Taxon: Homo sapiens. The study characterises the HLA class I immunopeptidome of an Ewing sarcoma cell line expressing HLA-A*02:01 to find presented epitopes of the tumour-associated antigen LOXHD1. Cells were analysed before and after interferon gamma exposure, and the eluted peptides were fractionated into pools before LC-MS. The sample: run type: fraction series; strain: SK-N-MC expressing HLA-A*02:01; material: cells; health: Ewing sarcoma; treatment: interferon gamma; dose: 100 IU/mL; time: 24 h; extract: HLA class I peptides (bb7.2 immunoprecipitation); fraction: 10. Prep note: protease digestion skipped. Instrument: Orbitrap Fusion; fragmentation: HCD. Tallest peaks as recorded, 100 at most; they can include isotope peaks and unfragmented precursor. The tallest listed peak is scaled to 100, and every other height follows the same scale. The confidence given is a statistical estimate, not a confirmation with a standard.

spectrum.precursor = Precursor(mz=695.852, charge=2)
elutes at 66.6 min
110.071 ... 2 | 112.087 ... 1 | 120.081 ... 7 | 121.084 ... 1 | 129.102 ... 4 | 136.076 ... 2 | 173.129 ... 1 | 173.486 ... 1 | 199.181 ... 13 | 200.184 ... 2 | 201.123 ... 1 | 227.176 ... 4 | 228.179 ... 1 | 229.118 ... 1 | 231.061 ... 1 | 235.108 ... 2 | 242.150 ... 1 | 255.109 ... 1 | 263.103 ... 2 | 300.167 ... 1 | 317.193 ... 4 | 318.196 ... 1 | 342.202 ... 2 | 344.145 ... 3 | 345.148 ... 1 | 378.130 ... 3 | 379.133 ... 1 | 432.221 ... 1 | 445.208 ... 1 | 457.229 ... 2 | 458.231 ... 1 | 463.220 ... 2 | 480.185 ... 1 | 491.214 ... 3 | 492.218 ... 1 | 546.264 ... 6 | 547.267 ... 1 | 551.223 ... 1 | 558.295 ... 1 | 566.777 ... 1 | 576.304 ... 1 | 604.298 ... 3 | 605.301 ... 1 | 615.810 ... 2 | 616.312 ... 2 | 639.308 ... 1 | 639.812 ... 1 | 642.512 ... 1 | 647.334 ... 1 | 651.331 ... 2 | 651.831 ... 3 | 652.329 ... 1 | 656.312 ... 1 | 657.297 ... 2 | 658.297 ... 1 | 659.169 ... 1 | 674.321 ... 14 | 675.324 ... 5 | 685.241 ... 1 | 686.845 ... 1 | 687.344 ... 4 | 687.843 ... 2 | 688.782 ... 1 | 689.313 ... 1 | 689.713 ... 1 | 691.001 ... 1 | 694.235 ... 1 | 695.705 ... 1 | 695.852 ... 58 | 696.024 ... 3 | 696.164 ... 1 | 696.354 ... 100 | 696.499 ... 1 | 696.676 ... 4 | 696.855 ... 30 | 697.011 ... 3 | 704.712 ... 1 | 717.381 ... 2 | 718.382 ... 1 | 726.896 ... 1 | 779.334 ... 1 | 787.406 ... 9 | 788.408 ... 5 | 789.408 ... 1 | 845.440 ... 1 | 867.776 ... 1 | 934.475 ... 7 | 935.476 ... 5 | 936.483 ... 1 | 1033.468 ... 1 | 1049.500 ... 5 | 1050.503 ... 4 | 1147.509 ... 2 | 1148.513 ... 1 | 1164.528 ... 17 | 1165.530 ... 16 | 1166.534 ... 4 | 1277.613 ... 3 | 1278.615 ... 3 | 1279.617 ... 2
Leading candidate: ILDDFIQNDRAA
How sure: 0.99
Modified residues: none; Chemical formula: C60H95N17O21; Explained intensity: 60%; Bond coverage: 11 of 11; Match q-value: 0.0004; Source protein: ATP-dependent RNA helicase A (DHX9, Q08211); Residues: 425-436; Species: Homo sapiens; Neutral mass: 1389.689 Da; Residues the ladder does not order: none
Matched peaks: 695.852 is p^2; 1164.528 is y10; 1165.530 is y10+i; 674.321 is y6; 199.181 is a2; 787.406 is y7; 934.475 is y8; 120.081 is imm(F); 546.264 is y5; 788.408 is y7+i; 1049.500 is y9; 675.324 is y6+i; 935.476 is y8+i; 1050.503 is y9+i; 227.176 is b2; 317.193 is y3; 1166.534 is y10+2i; 687.344 is p-NH3^2; 378.130 is internal DDF; 344.145 is internal LDD; 1277.613 is y11; 604.298 is b5; 1278.615 is y11+i; 491.214 is internal LDDF; 200.184 is a2+i; 651.331 is b11^2; 616.312 is b10^2+i; 615.810 is b10^2; 657.297 is y6-NH3; 342.202 is b3; 1147.509 is y10-NH3; 457.229 is b4; 687.843 is p-NH3^2+i; 717.381 is b6; 263.103 is internal DF; 235.108 is internal DF-CO; 1279.617 is y11+2i; 201.123 is internal LD-CO; 576.304 is a5; 547.267 is y5+i; 432.221 is y4; 718.382 is b6+i; 229.118 is internal LD; 605.301 is b5+i; 686.845 is p-H2O^2; 300.167 is y3-NH3; 656.312 is y6-H2O; 228.179 is b2+i; 492.218 is internal LDDF+i; 379.133 is internal DDF+i; 231.061 is internal DD; 1148.513 is y10-NH3+i; 789.408 is y7+2i; 345.148 is internal LDD+i; 318.196 is y3+i; 658.297 is y6-NH3+i; 458.231 is b4+i; 112.087 is imm(R-NH3); 845.440 is b7; 242.150 is internal IQ; 639.308 is y11^2; 936.483 is y8+2i; 639.812 is y11^2+i; 121.084 is imm(F)+i